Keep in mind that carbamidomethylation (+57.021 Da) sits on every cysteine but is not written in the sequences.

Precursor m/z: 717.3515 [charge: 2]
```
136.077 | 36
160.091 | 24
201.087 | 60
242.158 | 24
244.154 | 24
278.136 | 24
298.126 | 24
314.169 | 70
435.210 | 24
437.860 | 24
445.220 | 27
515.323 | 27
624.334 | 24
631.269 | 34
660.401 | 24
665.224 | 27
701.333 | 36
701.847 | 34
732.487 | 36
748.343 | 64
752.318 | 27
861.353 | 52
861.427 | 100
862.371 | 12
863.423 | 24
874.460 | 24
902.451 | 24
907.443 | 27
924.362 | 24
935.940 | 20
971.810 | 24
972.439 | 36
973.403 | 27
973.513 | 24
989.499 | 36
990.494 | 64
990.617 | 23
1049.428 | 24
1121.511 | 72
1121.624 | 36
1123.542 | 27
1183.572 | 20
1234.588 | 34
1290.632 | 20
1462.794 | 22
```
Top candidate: AEIMQLEDELSR
Confidence: high, 90%
Mods: none
Formula: C59H100N16O23S
Theoretical neutral mass: 1432.6868 Da
Intensity explained: 22%
Observed mass: 1432.688 Da
Annotation: 201.087 b2; 314.169 b3; 748.343 y6; 861.427 y7; 989.499 y8

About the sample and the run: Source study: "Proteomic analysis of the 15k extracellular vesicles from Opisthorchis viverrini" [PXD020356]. Species: Opisthorchis viverrini. Sample details: material: extracellular vesicles pelleting at 15,000 g (microvesicles); extract: EV cargo (luminal) proteins. The proteins underwent trypsin digestion. Spectrometer: TripleTOF 6600.